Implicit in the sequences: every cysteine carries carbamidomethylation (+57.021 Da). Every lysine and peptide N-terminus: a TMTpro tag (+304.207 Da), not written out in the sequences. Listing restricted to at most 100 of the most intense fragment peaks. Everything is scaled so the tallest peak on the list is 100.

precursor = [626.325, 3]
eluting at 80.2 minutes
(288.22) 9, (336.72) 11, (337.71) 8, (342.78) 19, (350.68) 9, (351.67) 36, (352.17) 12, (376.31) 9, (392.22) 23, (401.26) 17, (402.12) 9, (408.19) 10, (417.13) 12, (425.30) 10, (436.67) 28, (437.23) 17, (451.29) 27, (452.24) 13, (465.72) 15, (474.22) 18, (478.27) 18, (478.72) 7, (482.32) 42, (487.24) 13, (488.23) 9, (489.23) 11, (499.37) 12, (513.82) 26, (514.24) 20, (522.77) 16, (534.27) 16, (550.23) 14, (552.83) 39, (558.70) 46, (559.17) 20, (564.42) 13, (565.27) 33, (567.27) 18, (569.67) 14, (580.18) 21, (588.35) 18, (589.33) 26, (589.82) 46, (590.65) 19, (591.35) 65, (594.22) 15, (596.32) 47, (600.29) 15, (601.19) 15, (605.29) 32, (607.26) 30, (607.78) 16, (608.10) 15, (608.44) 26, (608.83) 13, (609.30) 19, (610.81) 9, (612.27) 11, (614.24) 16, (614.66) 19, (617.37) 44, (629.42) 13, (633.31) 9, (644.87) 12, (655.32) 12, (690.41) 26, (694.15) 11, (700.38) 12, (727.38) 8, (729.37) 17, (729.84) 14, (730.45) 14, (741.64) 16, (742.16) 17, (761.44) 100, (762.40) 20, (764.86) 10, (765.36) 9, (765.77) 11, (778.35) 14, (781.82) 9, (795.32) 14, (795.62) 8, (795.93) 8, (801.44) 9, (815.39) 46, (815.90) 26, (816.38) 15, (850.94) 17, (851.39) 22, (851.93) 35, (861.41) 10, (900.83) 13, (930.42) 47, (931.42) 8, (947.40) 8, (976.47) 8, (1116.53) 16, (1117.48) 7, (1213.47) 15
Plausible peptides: {"ALGSGAWDDAFGHLR": "confident, 99%"}
Chemical formula: C78[13C]7H126N22[15N]2O24 | Monoisotopic mass: 1875.9552 Da | Share of listed intensity explained: 29% | Backbone bonds with an ion: 13 of 14 | Source protein: Transcriptional regulator, MerR family (KY5_7628, A0A291QMB1) | Position in protein: 228-242 | Organism: Streptomyces formicae | Observed mass: 1875.953 Da
Fragment annotation:
ion	m/z
b6	761.44
y8	930.42
y9++	558.70
y7	815.39
y4	482.32
b14++	851.93
b9++	589.33
b5	690.41
b6 iso1	762.40
b7++	474.22
y9	1116.53
y10++	594.22
b13++	795.32
y5	629.42
y6	700.38
b2	489.23
y7++ or y3-NH3	408.19
y3	425.30
b1	376.31
y2	288.22
b4	633.31
y8 iso1	931.42
b7	947.40
y9 iso1	1117.48

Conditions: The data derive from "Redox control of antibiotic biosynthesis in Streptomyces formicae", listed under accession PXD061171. Derived from Streptomyces formicae. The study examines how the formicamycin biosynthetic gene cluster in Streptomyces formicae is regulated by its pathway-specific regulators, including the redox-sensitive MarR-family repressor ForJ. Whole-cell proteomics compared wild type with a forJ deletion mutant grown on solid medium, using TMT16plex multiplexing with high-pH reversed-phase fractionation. Recorded for this sample: material: whole-cell biomass; medium: SFM agar; time: 5 days growth. The peptides result from digestion with trypsin. Fragmentation was carried out by CID, with Orbitrap Eclipse as the instrument. MS2 resolution: low (0.5 m/z tolerance).